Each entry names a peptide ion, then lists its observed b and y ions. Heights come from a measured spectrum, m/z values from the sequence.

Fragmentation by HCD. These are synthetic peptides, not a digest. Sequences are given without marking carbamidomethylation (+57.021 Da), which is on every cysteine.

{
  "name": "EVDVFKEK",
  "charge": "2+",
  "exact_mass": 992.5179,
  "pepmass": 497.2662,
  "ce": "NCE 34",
  "mzs": [147.113,229.118,325.697,344.145,383.211,404.250,432.745,443.214,551.319,650.387,718.377,765.414,847.420,864.483],
  "intensities": [170,100,80,70,130,450,60,20,999,340,10,869,30,60],
  "assignment": ["y1","b2","y5^2","b3","y6^2","y3","y7^2","b4","y4","y5","b6","y6","b7","y7"]
}

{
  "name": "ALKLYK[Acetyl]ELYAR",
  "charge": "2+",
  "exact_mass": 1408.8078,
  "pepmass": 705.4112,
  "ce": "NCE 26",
  "mzs": [175.119,185.128,246.156,313.223,409.219,426.307,522.303,549.303,589.371,613.351,651.346,669.893,759.476,821.452,888.519,984.515,1001.603,1097.599,1164.666,1225.694,1235.703],
  "intensities": [60,50,70,100,120,340,100,30,100,999,180,150,70,290,40,779,60,759,40,140,40],
  "assignment": ["y1","b2","y2","b3","y3","b4","y4","y8^2","b5","y9^2","y5","y10^2","b6","y6","b7","y7","b8","y8","b9","y9","b10"]
}

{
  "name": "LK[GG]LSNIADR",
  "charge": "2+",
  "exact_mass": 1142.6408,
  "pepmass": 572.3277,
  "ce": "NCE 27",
  "mzs": [175.119,290.146,356.229,361.183,469.313,474.267,515.786,556.345,588.310,670.388,675.342,783.472,788.426,854.509,969.536,1030.564],
  "intensities": [80,30,210,80,100,30,280,20,70,20,410,30,999,10,20,40],
  "assignment": ["y1","y2","b2","y3","b3","y4","y8^2","b4","y5","b5","y6","b6","y7","b7","b8","y8"]
}

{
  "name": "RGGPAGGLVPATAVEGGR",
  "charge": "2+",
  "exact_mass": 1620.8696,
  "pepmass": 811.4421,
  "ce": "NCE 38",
  "mzs": [175.119,214.130,232.140,271.151,289.162,383.222,418.204,439.241,496.263,517.273,517.791,553.284,588.310,666.368,667.365,689.358,760.395,765.437,857.448,933.526,956.516,1034.574,1069.600,1105.611,1126.621,1183.643,1204.680,1333.722,1351.733,1408.754,1447.765,1465.776],
  "intensities": [441,15,59,73,911,59,88,59,44,73,59,103,88,264,59,73,44,999,779,132,176,103,59,220,118,191,88,191,73,132,88,250],
  "assignment": ["y1","b2","y2","b3","y3","b9^2","y4","b5","b6","y5","b12^2","b7","y6","b8","b15^2","y7","y8","b9","y9","b11","y10","b12","y11","b13","y12","y13","b14","b15","y15","y16","b17","y17"]
}

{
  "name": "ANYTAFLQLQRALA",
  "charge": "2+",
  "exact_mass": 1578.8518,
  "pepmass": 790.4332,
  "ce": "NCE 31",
  "mzs": [186.087,203.139,274.176,349.151,430.277,450.198,521.235,558.336,653.849,668.304,671.420,689.367,781.388,799.478,909.446,912.562,1022.531,1059.631,1130.668,1231.716,1306.690,1377.727,1394.779],
  "intensities": [909,80,20,370,480,240,180,440,110,140,559,50,90,829,40,739,40,999,599,470,70,100,100],
  "assignment": ["b2","y2","y3","b3","y4","b4","b5","y5","b11^2","b6","y6","b12^2","b7","y7","b8","y8","b9","y9","y10","y11","b11","b12","y12"]
}

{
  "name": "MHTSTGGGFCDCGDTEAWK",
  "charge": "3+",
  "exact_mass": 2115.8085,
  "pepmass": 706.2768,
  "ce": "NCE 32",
  "mzs": [147.113,269.107,333.192,365.153,370.154,404.229,483.703,533.272,558.234,615.255,621.232,634.320,672.277,729.298,749.346,806.368,876.367,966.399,1036.397,1081.426,1151.424,1241.456],
  "intensities": [350,490,430,70,250,310,80,130,60,80,140,350,130,999,140,899,539,400,130,619,160,280],
  "assignment": ["y1","b2","y2","b8^2","b3","y3","y8^2","y4","b5","b6","y10^2","y5","b7","b8","y6","y7","b9","y8","b10","y9","b11","y10"]
}

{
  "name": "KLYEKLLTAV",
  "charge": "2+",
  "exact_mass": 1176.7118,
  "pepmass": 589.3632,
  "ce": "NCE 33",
  "mzs": [118.086,189.123,242.186,290.171,387.242,388.239,403.255,405.250,444.781,495.305,530.824,534.292,644.434,662.387,773.477,775.471,888.555,936.540,989.603,1049.624,1060.640],
  "intensities": [448,792,413,241,172,138,69,207,69,103,207,999,276,448,276,551,551,758,276,310,172],
  "assignment": ["y1","y2","b2","y3","y7^2","b6^2","y4","b3","b7^2","b8^2","b9^2","b4","y6","b5","y7","b6","b7","y8","b8","y9","b9"]
}

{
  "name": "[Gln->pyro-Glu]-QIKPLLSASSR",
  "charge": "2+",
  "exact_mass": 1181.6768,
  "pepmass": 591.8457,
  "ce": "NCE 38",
  "mzs": [175.119,262.151,349.183,353.218,415.740,420.220,450.271,479.788,507.252,563.355,620.336,676.439,733.420,830.473,958.568],
  "intensities": [60,10,30,20,50,60,50,40,290,30,310,10,170,999,10],
  "assignment": ["y1","y2","y3","b3","y8^2","y4","b4","y9^2","y5","b5","y6","b6","y7","y8","y9"]
}